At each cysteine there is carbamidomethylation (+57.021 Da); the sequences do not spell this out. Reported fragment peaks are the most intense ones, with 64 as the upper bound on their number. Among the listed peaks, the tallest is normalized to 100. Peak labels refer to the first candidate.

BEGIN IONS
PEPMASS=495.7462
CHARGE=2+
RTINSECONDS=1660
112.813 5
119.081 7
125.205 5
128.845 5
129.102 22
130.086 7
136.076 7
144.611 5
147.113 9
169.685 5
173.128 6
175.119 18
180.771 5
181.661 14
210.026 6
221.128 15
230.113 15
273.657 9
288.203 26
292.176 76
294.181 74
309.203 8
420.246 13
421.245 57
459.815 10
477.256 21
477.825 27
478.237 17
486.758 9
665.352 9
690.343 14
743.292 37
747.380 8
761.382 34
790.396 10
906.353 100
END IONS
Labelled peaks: 175.119 y1 +R | 288.203 y2 +I | 690.343 y6 | 761.382 y7 +A | 230.113 b2 +TQ
Suggested sequence: TQAADTDIR
How sure: 0.90
Elemental formula: C39H67N13O17 | Calculated monoisotopic mass: 989.4778 Da | Precursor mass error: +0.1 ppm | Share of listed intensity explained: 15% | Bond coverage: 4 of 8 | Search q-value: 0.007 | Protein match: NADH-quinone oxidoreductase subunit G (nuoG, P9WIV9) | Organism: Mycobacterium tuberculosis | Measured neutral mass: 989.478 Da | Order taken from the database: T1-Q2, A4-D7

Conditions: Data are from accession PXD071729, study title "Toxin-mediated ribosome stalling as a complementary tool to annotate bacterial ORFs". Sample: Mycobacterium tuberculosis H37Rv. Digestion: trypsin. Spectra were acquired on Orbitrap Eclipse.